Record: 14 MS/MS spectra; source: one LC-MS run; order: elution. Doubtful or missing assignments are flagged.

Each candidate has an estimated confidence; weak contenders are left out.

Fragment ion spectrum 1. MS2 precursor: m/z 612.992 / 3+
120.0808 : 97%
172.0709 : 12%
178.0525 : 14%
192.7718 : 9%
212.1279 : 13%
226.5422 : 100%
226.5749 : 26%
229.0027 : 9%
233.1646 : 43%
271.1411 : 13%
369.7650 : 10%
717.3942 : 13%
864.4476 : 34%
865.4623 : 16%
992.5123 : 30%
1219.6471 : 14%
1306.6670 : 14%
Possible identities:
1) FLGNVSNIQFTESRPK: 90%
PTMs: none
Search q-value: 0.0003
Species: Fervidobacterium pennivorans
Order taken from the database: F1-V5, N7-I8, T11-K16
Labelled peaks:
717.3942: y6
864.4476: y7
992.5123: y8
1219.6471: y10
1306.6670: y11
233.1646: a2
172.0709: int GN
271.1411: int GNV
120.0808: Imm-F

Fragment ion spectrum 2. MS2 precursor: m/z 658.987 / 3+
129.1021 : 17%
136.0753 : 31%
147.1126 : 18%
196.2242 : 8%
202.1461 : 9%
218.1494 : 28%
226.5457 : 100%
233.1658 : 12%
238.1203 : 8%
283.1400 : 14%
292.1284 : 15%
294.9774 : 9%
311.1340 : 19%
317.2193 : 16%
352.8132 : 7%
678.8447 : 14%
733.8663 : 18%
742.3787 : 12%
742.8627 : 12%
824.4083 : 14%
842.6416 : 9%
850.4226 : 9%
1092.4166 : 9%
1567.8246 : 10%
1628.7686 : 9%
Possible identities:
1) EGAAYQFTEKDDFGVVAK: 90%
PTMs: none
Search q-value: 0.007
Species: Fervidobacterium pennivorans
Order taken from the database: E1-Y5, Q6-K10, D11-V15
Labelled peaks:
147.1126: y1
218.1494: y2
317.2193: y3
850.4226: y8
742.3787: y13^2
129.1021: y1-18
733.8663: y13-17^2
1628.7686: y14-18
311.1340: b4-18
136.0753: Imm-Y

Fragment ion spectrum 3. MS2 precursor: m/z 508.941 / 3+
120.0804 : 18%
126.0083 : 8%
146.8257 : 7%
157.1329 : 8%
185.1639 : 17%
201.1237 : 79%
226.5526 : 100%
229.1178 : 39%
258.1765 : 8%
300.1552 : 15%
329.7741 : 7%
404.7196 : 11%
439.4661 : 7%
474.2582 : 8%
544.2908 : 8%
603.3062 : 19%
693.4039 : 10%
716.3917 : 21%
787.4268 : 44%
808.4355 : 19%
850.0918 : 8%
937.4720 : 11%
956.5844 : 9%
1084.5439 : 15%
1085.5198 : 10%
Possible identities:
1) VELVFEDGSKFVR: 90%
PTMs: none
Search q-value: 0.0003
Species: Fervidobacterium pennivorans
Order taken from the database: V1-E2, L3-V4, G8-R13
Labelled peaks:
693.4039: y6
808.4355: y7
404.7196: y7^2
937.4720: y8
1084.5439: y9
229.1178: b2
201.1237: a2
120.0804: Imm-F

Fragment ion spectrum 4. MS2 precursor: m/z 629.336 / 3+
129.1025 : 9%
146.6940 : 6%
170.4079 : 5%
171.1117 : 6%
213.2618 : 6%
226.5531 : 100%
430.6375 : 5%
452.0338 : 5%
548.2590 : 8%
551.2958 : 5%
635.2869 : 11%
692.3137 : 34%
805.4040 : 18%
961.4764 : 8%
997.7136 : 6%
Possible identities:
1) LAAAVSNAGGLGVIGSGAMNR: 90%
PTMs: none
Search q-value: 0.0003
Species: Fervidobacterium pennivorans
Order taken from the database: L1-L11, G12-V13, G17-R21
Labelled peaks:
548.2590: y5
635.2869: y6
692.3137: y7
805.4040: y8
961.4764: y10

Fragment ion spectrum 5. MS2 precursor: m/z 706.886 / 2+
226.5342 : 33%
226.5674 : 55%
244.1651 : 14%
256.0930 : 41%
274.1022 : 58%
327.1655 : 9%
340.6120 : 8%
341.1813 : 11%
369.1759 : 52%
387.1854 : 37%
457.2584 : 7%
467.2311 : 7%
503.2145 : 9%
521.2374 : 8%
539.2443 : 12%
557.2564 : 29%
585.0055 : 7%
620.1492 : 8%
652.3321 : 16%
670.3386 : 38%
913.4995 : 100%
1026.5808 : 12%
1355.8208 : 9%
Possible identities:
1) DGTLIPSAATEIPK: 90%
PTMs: none
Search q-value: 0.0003
Species: Fervidobacterium pennivorans
Order taken from the database: D1-T3, P6-I12, P13-K14
Labelled peaks:
244.1651: y2
913.4995: y9
457.2584: y9^2
1026.5808: y10
274.1022: b3
387.1854: b4
256.0930: b3-18
369.1759: b4-18
327.1655: int PSAA
557.2564: int PSAATE

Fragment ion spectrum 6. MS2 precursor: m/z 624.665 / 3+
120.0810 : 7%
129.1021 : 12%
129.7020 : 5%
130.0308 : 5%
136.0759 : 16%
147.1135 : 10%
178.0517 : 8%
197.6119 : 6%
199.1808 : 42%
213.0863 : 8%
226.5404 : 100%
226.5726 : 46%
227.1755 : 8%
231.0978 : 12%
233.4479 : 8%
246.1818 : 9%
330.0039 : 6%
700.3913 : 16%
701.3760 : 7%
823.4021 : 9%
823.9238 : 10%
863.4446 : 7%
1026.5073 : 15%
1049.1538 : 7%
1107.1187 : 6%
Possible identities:
1) LITEFNKYYPDIEVK: 90%
PTMs: none
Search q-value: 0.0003
Species: Fervidobacterium pennivorans
Order taken from the database: T3-K7, P10-E13
Labelled peaks:
147.1135: y1
246.1818: y2
700.3913: y6
863.4446: y7
1026.5073: y8
823.4021: y13^2
227.1755: b2
129.1021: y1-18
199.1808: a2
120.0810: Imm-F
136.0759: Imm-Y

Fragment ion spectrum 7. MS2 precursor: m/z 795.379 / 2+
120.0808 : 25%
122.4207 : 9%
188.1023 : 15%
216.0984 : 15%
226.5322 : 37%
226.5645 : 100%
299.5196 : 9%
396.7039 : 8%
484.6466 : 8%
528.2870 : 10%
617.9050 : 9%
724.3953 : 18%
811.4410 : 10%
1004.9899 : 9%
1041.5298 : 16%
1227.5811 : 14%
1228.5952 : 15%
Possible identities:
1) NTFGETESPVFSFK: 90%
PTMs: none
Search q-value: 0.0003
Species: Fervidobacterium pennivorans
Order taken from the database: N1-T2, G4-E5, T6-E7, P9-V10, F11-K14
Labelled peaks:
528.2870: y4
724.3953: y6
811.4410: y7
1041.5298: y9
1227.5811: y11
216.0984: b2
188.1023: a2
120.0808: Imm-F
1228.5952: y11+i

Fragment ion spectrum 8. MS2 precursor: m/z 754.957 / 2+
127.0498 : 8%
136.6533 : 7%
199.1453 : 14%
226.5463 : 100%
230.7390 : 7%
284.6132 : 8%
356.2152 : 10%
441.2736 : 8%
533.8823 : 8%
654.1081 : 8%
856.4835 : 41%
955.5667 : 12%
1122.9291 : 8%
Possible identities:
1) VVLELVPSGNLLQK: 90%
PTMs: none
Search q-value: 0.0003
Species: Fervidobacterium pennivorans
Order taken from the database: L3-E4, P7-K14
Labelled peaks:
856.4835: y8
955.5667: y9
199.1453: b2
441.2736: b4
356.2152: int LEL

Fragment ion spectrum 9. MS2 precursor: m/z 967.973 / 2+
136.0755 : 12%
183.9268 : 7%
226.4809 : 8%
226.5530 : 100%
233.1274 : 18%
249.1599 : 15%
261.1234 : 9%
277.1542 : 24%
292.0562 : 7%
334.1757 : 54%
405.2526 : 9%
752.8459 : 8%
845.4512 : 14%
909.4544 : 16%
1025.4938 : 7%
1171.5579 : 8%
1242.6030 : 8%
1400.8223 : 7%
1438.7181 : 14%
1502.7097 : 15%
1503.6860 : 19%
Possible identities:
1) LYGVPYAFDGPALM(ox)YNK: 45%
2) IYGVPYAFDGPALM(ox)YNK: 45%
Leucine and isoleucine cannot be told apart here.
Labelled peaks, assuming the first:
909.4544: y8
1171.5579: y10
1242.6030: y11
1502.7097: y13
277.1542: b2
334.1757: b3
845.4512: y8-64
1438.7181: y13-64
249.1599: a2
261.1234: int PY
136.0755: Imm-Y

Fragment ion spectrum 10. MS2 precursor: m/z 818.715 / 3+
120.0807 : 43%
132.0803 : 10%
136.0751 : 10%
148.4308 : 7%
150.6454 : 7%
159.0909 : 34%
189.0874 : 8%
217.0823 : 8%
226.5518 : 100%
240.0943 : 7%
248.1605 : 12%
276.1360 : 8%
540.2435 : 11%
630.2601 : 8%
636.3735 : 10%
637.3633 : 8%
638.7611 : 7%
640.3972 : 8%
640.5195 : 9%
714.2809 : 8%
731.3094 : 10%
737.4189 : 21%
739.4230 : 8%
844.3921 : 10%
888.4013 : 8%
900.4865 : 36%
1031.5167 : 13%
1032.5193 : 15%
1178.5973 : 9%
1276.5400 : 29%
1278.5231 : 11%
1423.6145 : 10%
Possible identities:
1) WSDGREITSEDFMYTFQLTK: 90%
PTMs: none
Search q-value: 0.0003
Species: Fervidobacterium pennivorans
Order taken from the database: W1-E6, T8-D11, F16-L18, T19-K20
Labelled peaks:
248.1605: y2
636.3735: y5
737.4189: y6
900.4865: y7
1031.5167: y8
1178.5973: y9
731.3094: b6
844.3921: b7
1276.5400: b11
1423.6145: b12
714.2809: b6-17
630.2601: b11-17^2
189.0874: int TS
217.0823: int SE
276.1360: int FQ
540.2435: int YTFQ
120.0807: Imm-F
136.0751: Imm-Y
159.0909: Imm-W
1032.5193: y8+i

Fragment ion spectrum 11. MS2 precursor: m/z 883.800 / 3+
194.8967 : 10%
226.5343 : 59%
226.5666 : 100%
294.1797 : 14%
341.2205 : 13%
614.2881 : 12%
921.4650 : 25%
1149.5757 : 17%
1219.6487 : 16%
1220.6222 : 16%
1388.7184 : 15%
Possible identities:
1) LVQMYKEVIDPAIEVEGDNVIFK: 60%
Labelled peaks:
294.1797: y2
921.4650: y8
1149.5757: y10
341.2205: b3
1219.6487: b10

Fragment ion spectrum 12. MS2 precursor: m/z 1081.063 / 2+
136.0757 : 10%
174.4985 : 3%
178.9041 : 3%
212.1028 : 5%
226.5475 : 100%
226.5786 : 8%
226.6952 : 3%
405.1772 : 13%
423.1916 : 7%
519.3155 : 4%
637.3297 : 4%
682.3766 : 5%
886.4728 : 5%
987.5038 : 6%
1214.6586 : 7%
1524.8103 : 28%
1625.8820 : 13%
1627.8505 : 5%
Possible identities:
1) ATYSITPNVNLTGFYGTLTK: 90%
PTMs: none
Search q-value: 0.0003
Species: Fervidobacterium pennivorans
Order taken from the database: A1-S4, P7-V9, N10-L11, G13-F14, G16-K20
Labelled peaks:
519.3155: y5
682.3766: y6
886.4728: y8
987.5038: y9
1214.6586: y11
1524.8103: y14
1625.8820: y15
423.1916: b4
637.3297: b6
405.1772: b4-18
212.1028: int PN
136.0757: Imm-Y

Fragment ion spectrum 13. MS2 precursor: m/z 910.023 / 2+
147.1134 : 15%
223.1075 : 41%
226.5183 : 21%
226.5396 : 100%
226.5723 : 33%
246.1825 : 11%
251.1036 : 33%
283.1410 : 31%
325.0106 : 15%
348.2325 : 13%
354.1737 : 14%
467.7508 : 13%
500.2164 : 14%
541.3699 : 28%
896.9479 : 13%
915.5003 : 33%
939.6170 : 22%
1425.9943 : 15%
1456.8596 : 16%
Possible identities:
1) SYIPGQAYATLIPVVVK: 90%
PTMs: none
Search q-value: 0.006
Species: Fervidobacterium pennivorans
Order taken from the database: S1-Y2, I3-Y8, A9-I12, P13-V15
Labelled peaks:
147.1134: y1
246.1825: y2
541.3699: y5
939.6170: y9
251.1036: b2
223.1075: a2
283.1410: int PGQ

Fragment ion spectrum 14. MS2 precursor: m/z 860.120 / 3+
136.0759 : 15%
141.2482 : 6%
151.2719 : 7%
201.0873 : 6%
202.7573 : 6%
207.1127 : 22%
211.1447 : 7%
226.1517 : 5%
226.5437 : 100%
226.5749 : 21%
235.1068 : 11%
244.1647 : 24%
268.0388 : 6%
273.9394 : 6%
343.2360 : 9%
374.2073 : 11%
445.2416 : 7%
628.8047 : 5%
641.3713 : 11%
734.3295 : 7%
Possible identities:
1) AYEAEGIPIYAITVQNEPLYVPK: 60%
Labelled peaks:
244.1647: y2
343.2360: y3
235.1068: b2
734.3295: b7
207.1127: a2
374.2073: int PIY
445.2416: int PIYA
136.0759: Imm-Y

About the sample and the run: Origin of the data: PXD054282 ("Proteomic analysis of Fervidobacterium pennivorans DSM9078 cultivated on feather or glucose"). Sample: Fervidobacterium pennivorans DSM 9078. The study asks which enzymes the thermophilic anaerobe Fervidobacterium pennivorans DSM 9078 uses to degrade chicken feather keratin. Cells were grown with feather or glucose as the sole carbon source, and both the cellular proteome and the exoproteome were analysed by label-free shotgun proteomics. Sample details: strain: DSM 9078; genome: CP003260. Proteins were cut into peptides with trypsin. For these measurements the instrument was Orbitrap Exploris 480.